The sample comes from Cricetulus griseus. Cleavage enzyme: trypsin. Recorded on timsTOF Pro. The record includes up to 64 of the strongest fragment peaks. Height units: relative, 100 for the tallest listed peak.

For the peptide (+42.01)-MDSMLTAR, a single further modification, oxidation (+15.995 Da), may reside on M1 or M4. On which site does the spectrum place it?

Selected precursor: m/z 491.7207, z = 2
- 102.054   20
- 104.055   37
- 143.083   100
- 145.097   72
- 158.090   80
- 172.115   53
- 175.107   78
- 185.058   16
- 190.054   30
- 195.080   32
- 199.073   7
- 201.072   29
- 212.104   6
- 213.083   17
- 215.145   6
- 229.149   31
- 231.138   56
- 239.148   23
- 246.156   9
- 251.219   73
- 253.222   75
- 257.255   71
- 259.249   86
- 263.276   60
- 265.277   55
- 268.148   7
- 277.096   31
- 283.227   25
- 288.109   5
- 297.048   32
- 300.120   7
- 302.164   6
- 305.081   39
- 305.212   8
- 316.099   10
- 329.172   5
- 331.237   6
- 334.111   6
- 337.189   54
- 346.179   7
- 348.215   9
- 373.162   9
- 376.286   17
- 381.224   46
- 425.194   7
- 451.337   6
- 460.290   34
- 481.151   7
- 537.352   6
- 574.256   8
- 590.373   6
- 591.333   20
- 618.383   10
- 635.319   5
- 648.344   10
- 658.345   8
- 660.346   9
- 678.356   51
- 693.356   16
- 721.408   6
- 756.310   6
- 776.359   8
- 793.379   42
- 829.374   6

The site of modification is M1; the peptide is (+42.01)-M(+15.99)DSMLTAR. The modification must be on M1, not on M4, to fit b2 at 305.081, y6 at 678.356 and y7 at 793.379.

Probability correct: 99%
Fragment ions: 246.156 -> y2, 460.290 -> y4, 591.333 -> y5, 678.356 -> y6, 793.379 -> y7, 190.054 -> b1, 305.081 -> b2, 158.090 -> y1-NH3, 660.346 -> y6-H2O, 776.359 -> y7-NH3, 346.179 -> internal MLT, 104.055 -> imm. M